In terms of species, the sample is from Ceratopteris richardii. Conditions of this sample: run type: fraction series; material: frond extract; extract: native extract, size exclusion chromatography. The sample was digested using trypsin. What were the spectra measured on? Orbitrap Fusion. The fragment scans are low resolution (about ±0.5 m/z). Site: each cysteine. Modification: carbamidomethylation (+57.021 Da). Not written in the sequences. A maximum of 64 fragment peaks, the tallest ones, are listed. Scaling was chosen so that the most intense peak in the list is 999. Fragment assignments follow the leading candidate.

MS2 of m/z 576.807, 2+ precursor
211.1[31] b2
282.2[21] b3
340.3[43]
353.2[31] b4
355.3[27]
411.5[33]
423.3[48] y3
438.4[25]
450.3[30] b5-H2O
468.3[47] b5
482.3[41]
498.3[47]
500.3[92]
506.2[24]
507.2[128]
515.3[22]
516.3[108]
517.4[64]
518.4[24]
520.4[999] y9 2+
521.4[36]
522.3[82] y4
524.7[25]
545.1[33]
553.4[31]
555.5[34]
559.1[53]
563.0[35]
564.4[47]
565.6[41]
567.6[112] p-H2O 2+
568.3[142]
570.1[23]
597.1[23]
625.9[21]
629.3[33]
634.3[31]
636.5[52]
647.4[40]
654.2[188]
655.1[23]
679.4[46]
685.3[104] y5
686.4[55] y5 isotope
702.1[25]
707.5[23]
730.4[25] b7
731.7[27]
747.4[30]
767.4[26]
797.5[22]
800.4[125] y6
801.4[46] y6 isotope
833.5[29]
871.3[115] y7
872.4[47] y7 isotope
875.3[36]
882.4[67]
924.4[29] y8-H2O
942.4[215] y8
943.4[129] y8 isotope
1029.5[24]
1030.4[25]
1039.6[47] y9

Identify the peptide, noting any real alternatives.
LPAADYVTFR
Conf.: 99%

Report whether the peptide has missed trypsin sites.
Zero.